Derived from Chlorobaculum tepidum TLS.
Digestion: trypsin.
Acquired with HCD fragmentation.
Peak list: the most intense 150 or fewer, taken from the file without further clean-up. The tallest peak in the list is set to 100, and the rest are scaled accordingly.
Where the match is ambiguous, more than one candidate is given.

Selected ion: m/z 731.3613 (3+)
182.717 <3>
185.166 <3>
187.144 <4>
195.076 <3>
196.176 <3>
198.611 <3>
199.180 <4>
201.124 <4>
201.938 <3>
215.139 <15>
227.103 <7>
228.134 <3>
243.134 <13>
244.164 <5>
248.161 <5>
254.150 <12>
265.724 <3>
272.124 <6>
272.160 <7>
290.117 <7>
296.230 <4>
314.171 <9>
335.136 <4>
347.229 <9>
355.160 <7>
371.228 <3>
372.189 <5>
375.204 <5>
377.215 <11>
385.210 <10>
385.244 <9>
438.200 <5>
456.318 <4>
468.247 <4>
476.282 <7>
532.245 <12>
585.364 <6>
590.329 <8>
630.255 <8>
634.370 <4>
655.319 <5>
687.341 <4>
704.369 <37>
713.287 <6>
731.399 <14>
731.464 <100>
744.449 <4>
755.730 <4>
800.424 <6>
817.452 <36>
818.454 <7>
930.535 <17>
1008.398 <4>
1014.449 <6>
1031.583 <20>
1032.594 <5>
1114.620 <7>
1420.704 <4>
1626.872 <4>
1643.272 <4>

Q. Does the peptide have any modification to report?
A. Yes; oxidation on M5 and oxidation on M10.

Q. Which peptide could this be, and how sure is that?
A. LEAAM(ox)PEQQM(ox)TLLNNVTTR (99%)

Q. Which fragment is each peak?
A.
ion	m/z
int. VT	201.124
a2	215.139
int. PE	227.103
int. LN	228.134
b2	243.134
int. EAA	272.124
int. AAM(ox)	290.117
b3	314.171
int. PEQ	355.160
y3	377.215
b4	385.210
b5-CH4SO	468.247
y4	476.282
b5	532.245
y5	590.329
int. PEQQM(ox)	630.255
y6-NH3	687.341
y6	704.369
y7-NH3	800.424
y7	817.452
y7 M+1	818.454
y8	930.535
b9	1014.449
y9	1031.583
y9 M+1	1032.594
y10-CH4SO	1114.620